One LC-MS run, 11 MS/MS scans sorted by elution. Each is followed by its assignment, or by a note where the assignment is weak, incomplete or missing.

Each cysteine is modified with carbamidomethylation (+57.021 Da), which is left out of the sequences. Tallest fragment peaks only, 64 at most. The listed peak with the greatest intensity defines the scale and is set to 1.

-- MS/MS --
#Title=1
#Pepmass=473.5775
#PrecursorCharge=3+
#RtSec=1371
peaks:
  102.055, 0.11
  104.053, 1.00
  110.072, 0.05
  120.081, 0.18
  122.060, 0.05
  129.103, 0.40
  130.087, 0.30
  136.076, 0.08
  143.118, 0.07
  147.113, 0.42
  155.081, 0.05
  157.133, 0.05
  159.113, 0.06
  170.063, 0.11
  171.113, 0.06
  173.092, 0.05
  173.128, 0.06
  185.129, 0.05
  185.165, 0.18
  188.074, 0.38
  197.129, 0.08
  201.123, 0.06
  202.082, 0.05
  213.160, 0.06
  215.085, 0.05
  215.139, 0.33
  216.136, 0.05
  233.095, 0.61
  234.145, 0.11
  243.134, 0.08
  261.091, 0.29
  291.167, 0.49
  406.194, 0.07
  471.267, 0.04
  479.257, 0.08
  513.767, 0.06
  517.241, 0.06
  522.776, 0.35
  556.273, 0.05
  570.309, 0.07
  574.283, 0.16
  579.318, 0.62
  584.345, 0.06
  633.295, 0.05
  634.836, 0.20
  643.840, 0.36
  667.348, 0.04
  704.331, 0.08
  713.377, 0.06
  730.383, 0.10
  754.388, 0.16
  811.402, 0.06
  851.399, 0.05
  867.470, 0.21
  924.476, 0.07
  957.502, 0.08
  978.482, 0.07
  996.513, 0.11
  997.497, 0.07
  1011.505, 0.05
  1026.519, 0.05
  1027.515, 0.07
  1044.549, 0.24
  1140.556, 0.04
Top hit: MELSNLRPADGSK isolated at M+1, probability 99%
Intensity explained: 70%
Cleavages seen: 10 of 12
Fragment matches: E immonium at 102.055 | M immonium at 104.053 | y1-18 at 129.103 | y1-17 at 130.087 | y1 at 147.113 | internal LS-28 at 173.128 | internal LS at 201.123 | internal SN at 202.082 | internal EL-28 at 215.139 | y2-18 at 216.136 | a2 at 233.095 | y2 at 234.145 | internal EL at 243.134 | b2 at 261.091 | y3 at 291.167 | y4 at 406.194 | internal SNLR at 471.267 | y9^2 at 479.257 | y10-18^2 at 513.767 | y10^2 at 522.776 | y6-18 at 556.273 | y11-18^2 at 570.309 | y6 at 574.283 | y11^2 at 579.318 | y12-18^2 at 634.836 | y12^2 at 643.840 | y7 at 730.383 | y10-17 at 1027.515 | y10 at 1044.549

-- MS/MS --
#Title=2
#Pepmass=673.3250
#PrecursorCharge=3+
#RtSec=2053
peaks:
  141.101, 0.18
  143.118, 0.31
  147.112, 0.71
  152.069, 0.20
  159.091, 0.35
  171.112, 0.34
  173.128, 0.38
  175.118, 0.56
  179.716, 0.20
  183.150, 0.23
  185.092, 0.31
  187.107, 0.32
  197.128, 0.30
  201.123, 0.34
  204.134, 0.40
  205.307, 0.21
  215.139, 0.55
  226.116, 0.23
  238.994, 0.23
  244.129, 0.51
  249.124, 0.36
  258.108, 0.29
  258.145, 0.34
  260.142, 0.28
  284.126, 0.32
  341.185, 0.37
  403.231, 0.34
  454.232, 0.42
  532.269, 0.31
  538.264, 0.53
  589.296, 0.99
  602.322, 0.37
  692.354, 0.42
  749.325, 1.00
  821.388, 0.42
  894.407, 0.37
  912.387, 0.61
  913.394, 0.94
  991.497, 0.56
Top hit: LSEAHPDIQIYCGEIDR isolated at M+2, probability 99%
Intensity explained: 43%
Cleavages seen: 9 of 16
Fragment matches: a2 at 173.128 | y1 at 175.118 | b2 at 201.123 | y3 at 403.231 | internal PDIQ at 454.232 | y4 at 532.269 | b5 at 538.264 | y5 at 589.296 | y6 at 749.325 | y7 at 912.387 | y7 13C at 913.394 | b9 at 991.497

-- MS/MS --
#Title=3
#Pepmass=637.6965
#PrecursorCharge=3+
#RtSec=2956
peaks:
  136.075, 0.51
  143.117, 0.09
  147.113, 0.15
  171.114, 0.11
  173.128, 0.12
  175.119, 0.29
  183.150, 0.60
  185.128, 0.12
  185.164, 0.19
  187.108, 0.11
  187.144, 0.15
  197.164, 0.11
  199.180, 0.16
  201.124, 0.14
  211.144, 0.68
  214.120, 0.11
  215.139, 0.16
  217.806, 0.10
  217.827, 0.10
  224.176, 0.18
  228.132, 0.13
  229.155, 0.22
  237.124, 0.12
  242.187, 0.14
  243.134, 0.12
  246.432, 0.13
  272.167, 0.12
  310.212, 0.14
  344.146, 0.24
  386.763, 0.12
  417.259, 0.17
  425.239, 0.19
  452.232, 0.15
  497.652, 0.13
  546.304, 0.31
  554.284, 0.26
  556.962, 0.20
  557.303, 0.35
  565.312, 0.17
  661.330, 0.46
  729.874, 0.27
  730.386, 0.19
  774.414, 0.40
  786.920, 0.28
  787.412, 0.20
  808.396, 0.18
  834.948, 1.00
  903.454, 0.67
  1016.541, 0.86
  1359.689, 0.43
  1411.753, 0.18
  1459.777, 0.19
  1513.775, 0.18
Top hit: KLPLVDEVLELDEKNR isolated at M+1, probability 99%
Intensity explained: 59%
Cleavages seen: 10 of 15
Fragment matches: y1 at 175.119 | internal LP-28 at 183.150 | internal LP at 211.144 | internal LE-28 at 215.139 | b2-18 at 224.176 | b2 at 242.187 | internal LE at 243.134 | internal PLV at 310.212 | internal VDE at 344.146 | y3 at 417.259 | internal PLVD at 425.239 | y7^2 at 452.232 | y4 at 546.304 | internal PLVDE at 554.284 | y5 at 661.330 | y12^2 at 729.874 | y6 at 774.414 | y14^2 at 834.948 | y7 at 903.454 | y8 at 1016.541 | y11 at 1359.689

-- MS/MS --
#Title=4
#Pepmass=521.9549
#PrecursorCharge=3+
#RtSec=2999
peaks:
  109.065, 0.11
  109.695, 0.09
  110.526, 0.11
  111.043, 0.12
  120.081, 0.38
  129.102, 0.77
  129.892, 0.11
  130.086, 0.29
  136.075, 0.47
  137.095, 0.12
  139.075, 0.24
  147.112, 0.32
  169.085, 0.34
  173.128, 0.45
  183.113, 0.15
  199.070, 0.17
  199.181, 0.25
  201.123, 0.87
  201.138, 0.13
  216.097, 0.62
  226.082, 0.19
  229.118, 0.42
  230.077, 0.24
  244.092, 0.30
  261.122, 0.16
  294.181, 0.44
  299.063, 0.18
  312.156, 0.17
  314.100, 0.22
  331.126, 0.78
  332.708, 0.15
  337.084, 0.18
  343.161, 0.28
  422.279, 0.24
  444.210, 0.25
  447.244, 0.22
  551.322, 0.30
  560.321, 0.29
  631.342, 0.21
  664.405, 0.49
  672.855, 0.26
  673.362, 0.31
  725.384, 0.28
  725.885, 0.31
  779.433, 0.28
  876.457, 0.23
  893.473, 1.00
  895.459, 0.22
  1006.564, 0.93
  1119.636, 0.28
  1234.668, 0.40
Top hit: LSQDILNDLEKFK isolated at M+1, probability 99%
Intensity explained: 78%
Cleavages seen: 12 of 12
Fragment matches: F immonium at 120.081 | y1-18 at 129.102 | y1-17 at 130.086 | y1 at 147.112 | a2 at 173.128 | b2-18 at 183.113 | b2 at 201.123 | internal SQ at 216.097 | internal DI at 229.118 | internal ND at 230.077 | internal QD at 244.092 | y2 at 294.181 | b3-17 at 312.156 | internal SQD at 331.126 | y5^2 at 332.708 | internal LND at 343.161 | y3 at 422.279 | b4 at 444.210 | y7^2 at 447.244 | y4 at 551.322 | y9^2 at 560.321 | y5 at 664.405 | y11-18^2 at 672.855 | y11-17^2 at 673.362 | y12^2 at 725.384 | y12^2 13C at 725.885 | y6 at 779.433 | y7-17 at 876.457 | y7 at 893.473 | y8 at 1006.564 | y9 at 1119.636 | y10 at 1234.668

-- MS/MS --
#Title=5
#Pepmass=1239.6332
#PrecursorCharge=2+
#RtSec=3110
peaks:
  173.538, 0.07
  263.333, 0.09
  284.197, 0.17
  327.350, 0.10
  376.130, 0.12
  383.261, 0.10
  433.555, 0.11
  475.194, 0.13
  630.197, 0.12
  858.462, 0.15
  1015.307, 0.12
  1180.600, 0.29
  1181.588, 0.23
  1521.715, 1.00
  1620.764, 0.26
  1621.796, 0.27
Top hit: GLIVSCQVVPEDPIYTDDMVVK isolated at M+1, probability 60%
Fragment matches: b3 at 284.197 | internal SCQ at 376.130 | b4 at 383.261 | internal VSCQ at 475.194 | y10 at 1180.600 | y13 at 1521.715 | y14 at 1620.764

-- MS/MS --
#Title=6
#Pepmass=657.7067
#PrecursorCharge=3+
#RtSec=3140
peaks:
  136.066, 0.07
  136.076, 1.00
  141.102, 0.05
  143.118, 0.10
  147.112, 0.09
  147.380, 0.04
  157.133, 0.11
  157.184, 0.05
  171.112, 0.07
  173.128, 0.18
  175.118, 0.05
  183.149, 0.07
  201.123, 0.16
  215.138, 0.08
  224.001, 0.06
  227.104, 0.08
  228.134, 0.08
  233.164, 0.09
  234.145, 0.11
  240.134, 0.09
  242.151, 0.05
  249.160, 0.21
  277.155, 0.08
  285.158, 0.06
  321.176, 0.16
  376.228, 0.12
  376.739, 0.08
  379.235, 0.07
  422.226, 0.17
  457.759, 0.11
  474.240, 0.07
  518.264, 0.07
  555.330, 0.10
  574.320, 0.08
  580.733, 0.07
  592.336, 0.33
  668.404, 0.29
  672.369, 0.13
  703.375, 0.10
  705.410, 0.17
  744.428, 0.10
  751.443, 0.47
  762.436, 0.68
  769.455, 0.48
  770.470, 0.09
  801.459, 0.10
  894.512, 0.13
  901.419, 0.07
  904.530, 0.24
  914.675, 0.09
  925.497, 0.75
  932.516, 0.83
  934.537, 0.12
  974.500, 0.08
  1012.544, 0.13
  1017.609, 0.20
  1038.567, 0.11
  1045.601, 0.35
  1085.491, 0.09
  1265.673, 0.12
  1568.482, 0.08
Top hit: RVEIGLTYIYGIGLTSSK isolated at M+1, probability 99%
Intensity explained: 71%
Cleavages seen: 12 of 17
Fragment matches: Y immonium at 136.076 | internal IG-28 at 143.118 | y1 at 147.112 | internal IG at 171.112 | internal LT at 215.138 | internal GIG at 228.134 | y2 at 234.145 | internal YI-28 at 249.160 | internal YI at 277.155 | y3 at 321.176 | b7-18^2 at 376.228 | y4 at 422.226 | b8-18^2 at 457.759 | b5 at 555.330 | y6-18 at 574.320 | y6 at 592.336 | b6 at 668.404 | y7 at 705.410 | y8-18 at 744.428 | b7-18 at 751.443 | y8 at 762.436 | b7 at 769.455 | y9 at 925.497 | b8 at 932.516 | a9 at 1017.609 | y10 at 1038.567 | b9 at 1045.601 | b11 at 1265.673

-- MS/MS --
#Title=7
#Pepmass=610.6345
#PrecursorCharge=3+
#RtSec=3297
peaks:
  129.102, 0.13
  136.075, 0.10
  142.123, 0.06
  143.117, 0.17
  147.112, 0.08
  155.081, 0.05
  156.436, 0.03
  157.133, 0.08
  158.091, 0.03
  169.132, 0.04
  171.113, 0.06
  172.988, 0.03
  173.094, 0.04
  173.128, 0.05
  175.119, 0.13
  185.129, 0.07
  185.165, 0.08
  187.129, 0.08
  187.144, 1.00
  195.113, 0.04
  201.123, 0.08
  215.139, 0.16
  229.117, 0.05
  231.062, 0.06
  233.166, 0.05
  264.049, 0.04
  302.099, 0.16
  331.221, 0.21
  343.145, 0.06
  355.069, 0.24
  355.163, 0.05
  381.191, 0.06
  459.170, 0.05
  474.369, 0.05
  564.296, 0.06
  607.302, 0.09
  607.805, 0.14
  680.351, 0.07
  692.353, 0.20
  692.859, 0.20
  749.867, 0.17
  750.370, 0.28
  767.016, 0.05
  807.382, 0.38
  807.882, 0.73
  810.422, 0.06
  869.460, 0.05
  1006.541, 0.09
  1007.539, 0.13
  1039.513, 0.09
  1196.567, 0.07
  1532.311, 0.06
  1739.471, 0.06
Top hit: TIDDAVSAFVEAYDRR isolated at M+2, probability 90%
Intensity explained: 62%
Cleavages seen: 7 of 15
Fragment matches: Y immonium at 136.075 | y1-17 at 158.091 | y1 at 175.119 | a2 at 187.144 | b2 at 215.139 | internal DDA at 302.099 | y2 at 331.221 | y10^2 at 607.302 | y10^2 13C at 607.805 | y5 at 680.351 | y12^2 at 692.353 | y12^2 13C at 692.859 | y13^2 at 749.867 | y13^2 13C at 750.370 | y14^2 at 807.382 | y14^2 13C at 807.882 | y10-17 at 1196.567

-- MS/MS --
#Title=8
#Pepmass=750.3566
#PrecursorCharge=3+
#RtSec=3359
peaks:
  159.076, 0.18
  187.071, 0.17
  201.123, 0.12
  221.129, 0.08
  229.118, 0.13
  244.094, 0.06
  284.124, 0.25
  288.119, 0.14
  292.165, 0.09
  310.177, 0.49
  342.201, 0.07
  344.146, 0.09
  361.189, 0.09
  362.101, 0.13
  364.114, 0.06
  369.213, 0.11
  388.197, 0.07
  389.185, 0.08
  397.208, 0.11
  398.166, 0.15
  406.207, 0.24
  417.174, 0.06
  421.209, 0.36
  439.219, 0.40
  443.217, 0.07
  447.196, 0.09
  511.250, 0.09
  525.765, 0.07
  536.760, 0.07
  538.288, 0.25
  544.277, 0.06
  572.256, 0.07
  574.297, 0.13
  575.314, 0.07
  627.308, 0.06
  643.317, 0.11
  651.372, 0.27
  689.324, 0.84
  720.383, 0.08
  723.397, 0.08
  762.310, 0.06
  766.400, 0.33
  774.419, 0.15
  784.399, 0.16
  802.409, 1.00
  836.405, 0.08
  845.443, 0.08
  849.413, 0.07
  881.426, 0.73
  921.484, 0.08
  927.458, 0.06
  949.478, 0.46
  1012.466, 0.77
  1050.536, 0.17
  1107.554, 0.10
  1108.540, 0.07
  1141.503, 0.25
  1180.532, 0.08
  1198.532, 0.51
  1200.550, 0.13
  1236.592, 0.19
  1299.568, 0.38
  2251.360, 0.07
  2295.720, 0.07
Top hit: KYNPADIFTGEMDDLVEYK isolated at M+1, probability 99%
Intensity explained: 85%
Cleavages seen: 15 of 18
Fragment matches: internal TG at 159.076 | internal AD at 187.071 | internal DI-28 at 201.123 | internal DI at 229.118 | internal PAD at 284.124 | internal TGE at 288.119 | b2 at 292.165 | y2 at 310.177 | internal LVE at 342.201 | internal DDL at 344.146 | internal MDD at 362.101 | b3-18 at 388.197 | b3-17 at 389.185 | internal PADI at 397.208 | internal NPAD at 398.166 | b3 at 406.207 | y3-18 at 421.209 | y3 at 439.219 | internal DDLV at 443.217 | b9^2 at 525.765 | y4 at 538.288 | internal PADIF at 544.277 | b5 at 574.297 | y5 at 651.372 | b6 at 689.324 | y6 at 766.400 | a7 at 774.419 | b7-18 at 784.399 | b7 at 802.409 | y7 at 881.426 | a8 at 921.484 | b8 at 949.478 | y8 at 1012.466 | b9 at 1050.536 | b10 at 1107.554 | y9 at 1141.503 | y10-18 at 1180.532 | y10 at 1198.532 | b11 at 1236.592 | y11 at 1299.568

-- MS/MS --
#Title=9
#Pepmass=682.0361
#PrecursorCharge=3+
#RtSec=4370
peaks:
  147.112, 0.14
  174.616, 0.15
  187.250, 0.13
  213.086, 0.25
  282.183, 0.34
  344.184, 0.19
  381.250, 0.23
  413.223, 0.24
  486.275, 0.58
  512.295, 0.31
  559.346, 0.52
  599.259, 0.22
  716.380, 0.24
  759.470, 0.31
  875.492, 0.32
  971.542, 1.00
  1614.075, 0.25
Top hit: MPLAVFGLNEPDSIADLLK isolated at M+1, probability 90%
Intensity explained: 77%
Cleavages seen: 7 of 18
Fragment matches: y1 at 147.112 | internal PD at 213.086 | internal PLA at 282.183 | internal PLAV at 381.250 | b4 at 413.223 | y9^2 at 486.275 | b5 at 512.295 | y5 at 559.346 | b7 at 716.380 | y7 at 759.470 | y9 at 971.542

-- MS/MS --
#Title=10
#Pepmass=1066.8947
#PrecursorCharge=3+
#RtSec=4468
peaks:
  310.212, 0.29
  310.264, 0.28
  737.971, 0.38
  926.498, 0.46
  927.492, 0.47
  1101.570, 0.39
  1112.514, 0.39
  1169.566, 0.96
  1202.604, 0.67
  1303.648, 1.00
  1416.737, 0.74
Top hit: GIAHVSM[Oxidation]ESQIPVLFGVLTTENIEQAIER isolated at M+1, probability 50% / GIAH[Oxidation]VSMESQIPVLFGVLTTENIEQAIER isolated at M+1, probability 10%
The fragments leave the site open.
Fragment matches (first sequence): internal IPV at 310.212 | b11 at 1169.566 | y10 at 1202.604 | y11 at 1303.648 | y12 at 1416.737

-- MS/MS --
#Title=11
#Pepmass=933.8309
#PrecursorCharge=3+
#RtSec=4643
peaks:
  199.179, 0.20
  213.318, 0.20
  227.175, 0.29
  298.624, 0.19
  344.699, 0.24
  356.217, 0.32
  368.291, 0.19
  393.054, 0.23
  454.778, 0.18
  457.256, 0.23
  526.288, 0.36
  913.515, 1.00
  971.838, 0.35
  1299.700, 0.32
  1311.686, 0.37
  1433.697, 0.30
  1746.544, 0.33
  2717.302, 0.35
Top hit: DSPLIVGLGSGENFIASDIPAILDQTR isolated at M+1, probability 60%
Fragment matches: y8^2 at 457.256 | b5 at 526.288 | y8 at 913.515 | y12 at 1299.700

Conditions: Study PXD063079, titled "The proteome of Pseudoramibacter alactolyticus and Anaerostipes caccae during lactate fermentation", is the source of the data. The study covers Anaerostipes caccae and Pseudoramibacter alactolyticus. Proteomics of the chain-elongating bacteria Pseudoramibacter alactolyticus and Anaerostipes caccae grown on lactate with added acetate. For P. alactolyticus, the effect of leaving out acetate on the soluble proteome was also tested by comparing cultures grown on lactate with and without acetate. The sample: material: cells; time: mid-exponential phase. Digestion was done with trypsin. Acquisition details: instrument Q Exactive, fragmentation HCD.